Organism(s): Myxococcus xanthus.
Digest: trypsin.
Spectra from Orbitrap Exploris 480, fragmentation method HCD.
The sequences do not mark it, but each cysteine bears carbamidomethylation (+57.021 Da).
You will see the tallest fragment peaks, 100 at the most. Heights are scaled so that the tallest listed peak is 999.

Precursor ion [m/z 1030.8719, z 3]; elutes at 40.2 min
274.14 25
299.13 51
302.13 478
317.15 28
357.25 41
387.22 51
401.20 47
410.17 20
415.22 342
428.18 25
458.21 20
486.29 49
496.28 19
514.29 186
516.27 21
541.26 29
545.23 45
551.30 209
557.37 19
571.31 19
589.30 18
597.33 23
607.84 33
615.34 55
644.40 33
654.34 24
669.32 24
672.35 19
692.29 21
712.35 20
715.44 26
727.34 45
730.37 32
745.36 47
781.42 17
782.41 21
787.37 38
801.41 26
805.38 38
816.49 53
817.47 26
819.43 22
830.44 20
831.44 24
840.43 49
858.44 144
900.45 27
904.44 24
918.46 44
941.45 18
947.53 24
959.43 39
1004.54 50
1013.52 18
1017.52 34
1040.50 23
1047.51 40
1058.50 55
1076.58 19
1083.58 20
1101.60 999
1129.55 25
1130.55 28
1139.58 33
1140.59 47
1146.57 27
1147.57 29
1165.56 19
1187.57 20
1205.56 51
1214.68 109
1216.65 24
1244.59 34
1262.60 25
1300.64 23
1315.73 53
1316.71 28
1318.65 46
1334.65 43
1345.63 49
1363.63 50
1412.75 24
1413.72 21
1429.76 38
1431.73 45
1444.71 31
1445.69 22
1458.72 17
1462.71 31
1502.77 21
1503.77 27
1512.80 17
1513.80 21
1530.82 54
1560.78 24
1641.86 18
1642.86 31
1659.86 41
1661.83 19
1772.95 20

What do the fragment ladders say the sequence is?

The precursor, m/z 1030.8719 with charge state 3+, has neutral mass 3089.594 Da.

From a start of water plus a proton (19.018), the y ions read from the C-terminal end:
y? 357.25: +338.23 = a gap, not read here
y? 557.37: +200.12 = perhaps L/I + S, or T + V (order unknown)
y? 644.40: +87.03 = S
y? 715.44: +71.04 = A
y? 816.49: +101.05 = T
y? 947.53: +131.04 = M
y? 1004.54: +57.01 = G
y? 1101.60: +97.06 = P
y? 1214.68: +113.08 = L/I
y? 1315.73: +101.05 = T
y? 1429.76: +114.03 = N
y? 1530.82: +101.06 = T
y? 1659.86: +129.04 = E
y? 1772.95: +113.09 = L/I
Whole peptide (MH+) minus the last y ion: 1317.65 = a gap, not read here

b-ion ladder, read starting at the N-terminus, from a single proton (1.007):
b? 302.13: +301.12 = perhaps D + W (order unknown)
b? 415.22: +113.09 = L/I
b? 514.29: +99.07 = V
b? 615.34: +101.05 = T
b? 730.37: +115.03 = D
b? 959.43: +229.06 = perhaps D + N (order unknown)
b? 1058.50: +99.07 = V
b? 1205.56: +147.06 = F
b? 1318.65: +113.09 = L/I
b? 1431.73: +113.08 = L/I
b? 1560.78: +129.05 = E
b? 1661.83: +101.05 = T

These steps get as far as [301.12 Da]LVTD[229.06 Da]VFLLETNTLPGMTAS[200.12 Da][338.23 Da], leaving the gaps open. L is written for L/I.

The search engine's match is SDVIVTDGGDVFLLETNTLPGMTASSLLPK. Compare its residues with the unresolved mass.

301.12: SDV, 301.127 by calculation
229.06: GGD, 229.070 by calculation
200.12: SL, 200.116 by calculation
338.23: LPK, 338.232 by calculation
Whole peptide: calculated 3089.584 Da, measured 3089.594.

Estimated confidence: high
Fragment ions: 274.14 is a3, 299.13 is int. TNT-18, 302.13 is b3, 317.15 is int. TNT, 357.25 is y3, 387.22 is a4, 415.22 is b4, 458.21 is int. PGMTA, 486.29 is a5, 496.28 is b5-18, 514.29 is b5, 551.30 is y11^2, 557.37 is y5, 597.33 is b6-18, 607.84 is y12^2, 615.34 is b6, 644.40 is y6, 712.35 is b7-18, 715.44 is y7, 730.37 is b7, 816.49 is y8, 830.44 is y16^2, 947.53 is y9, 959.43 is b10, 1004.54 is y10, 1040.50 is b11-18, 1058.50 is b11, 1083.58 is y11-18, 1101.60 is y11, 1187.57 is b12-18, 1205.56 is b12, 1214.68 is y12, 1300.64 is b13-18, 1315.73 is y13, 1318.65 is b13, 1412.75 is y14-17, 1413.72 is b14-18, 1429.76 is y14, 1431.73 is b14, 1512.80 is y15-18, 1513.80 is y15-17, 1530.82 is y15, 1560.78 is b15, 1641.86 is y16-18, 1642.86 is y16-17, 1659.86 is y16, 1661.83 is b16, 1772.95 is y17